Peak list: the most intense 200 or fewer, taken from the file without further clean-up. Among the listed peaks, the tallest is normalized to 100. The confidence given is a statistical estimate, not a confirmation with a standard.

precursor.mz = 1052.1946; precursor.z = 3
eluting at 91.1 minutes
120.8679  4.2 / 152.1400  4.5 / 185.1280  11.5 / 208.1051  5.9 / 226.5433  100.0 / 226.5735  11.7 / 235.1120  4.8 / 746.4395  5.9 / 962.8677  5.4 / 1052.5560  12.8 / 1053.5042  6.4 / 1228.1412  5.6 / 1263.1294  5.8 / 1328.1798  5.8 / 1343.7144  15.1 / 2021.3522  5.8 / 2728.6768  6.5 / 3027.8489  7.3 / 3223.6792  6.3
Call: LAEWMADNEVTVTHLTPAMGQLLSAQATR, probability 60%; alternatively anything else, probability 40%
Observed mass: 3153.562 Da
Peak identities: b_2 (185.13) | y_25^2 (1328.18) | y_13 (1343.71)

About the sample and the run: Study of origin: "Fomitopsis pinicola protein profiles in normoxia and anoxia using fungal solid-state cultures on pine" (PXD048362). The sample originates from Fomitopsis pinicola. Proteins run briefly into SDS-PAGE, excised as a single band, trypsin digested; peptides analysed by LC-MS/MS on an Orbitrap (Q-Exactive HF / Exploris 480). Digestion enzyme: trypsin. Instrument | Orbitrap Exploris 480.